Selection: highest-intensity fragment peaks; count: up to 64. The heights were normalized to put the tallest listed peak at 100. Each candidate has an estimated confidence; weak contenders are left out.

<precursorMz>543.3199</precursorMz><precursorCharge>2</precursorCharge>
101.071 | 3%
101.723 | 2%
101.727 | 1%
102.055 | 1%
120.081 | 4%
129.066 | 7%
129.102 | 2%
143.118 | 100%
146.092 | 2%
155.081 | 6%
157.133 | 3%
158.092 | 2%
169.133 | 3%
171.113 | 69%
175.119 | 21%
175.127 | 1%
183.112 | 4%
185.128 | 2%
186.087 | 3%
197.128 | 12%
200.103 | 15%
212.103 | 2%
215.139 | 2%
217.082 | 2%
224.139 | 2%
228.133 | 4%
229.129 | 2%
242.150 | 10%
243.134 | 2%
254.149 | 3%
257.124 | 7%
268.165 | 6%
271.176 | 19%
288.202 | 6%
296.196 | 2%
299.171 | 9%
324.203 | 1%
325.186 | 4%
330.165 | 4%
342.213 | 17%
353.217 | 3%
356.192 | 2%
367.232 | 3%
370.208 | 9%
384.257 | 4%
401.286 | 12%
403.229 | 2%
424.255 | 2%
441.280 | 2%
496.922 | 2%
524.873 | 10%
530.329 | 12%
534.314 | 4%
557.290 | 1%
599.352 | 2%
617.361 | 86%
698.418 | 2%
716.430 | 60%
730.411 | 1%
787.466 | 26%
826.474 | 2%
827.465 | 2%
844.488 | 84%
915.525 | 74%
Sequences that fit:
1. GLAGAVSELLR: 99%
PTMs: none
Formula: C47H84N14O15
Calculated monoisotopic mass: 1084.6241 Da
Precursor error: +1.1 ppm
From protein: Talin-1 (TLN1, Q9Y490)
Residues: 614-624
Protein's organism: Homo sapiens
Neutral mass: 1084.625 Da
Annotated peaks: AG-CO internal (101.071); Imm-E (102.055); AG internal (129.066); a2 (143.118); LA-CO internal (157.133); y1-NH3 (158.092); b2 (171.113); y1 (175.119); LA internal (185.128); AGA internal (200.103); EL-CO internal (215.139); SE internal (217.082); b3-H2O (224.139); GAV internal (228.133); b3 (242.150); EL internal (243.134); y2-NH3 (271.176); y2 (288.202); b4 (299.171); SEL internal (330.165); a5 (342.213); b5 (370.208); y3-NH3 (384.257); y3 (401.286); y4 (530.329); precursor-H2O++ (534.314); y5-H2O (599.352); y5 (617.361); y6-H2O (698.418); y6 (716.430); y7 (787.466); y8-H2O (826.474); y8-NH3 (827.465); y8 (844.488); y9 (915.525)

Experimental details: The sample was obtained from Homo sapiens. Sample details: material: lung tissue, laser capture microdissected; clinical group: non-fibrotic control. Proteins were cut into peptides with trypsin. Setup: Q Exactive HF, HCD.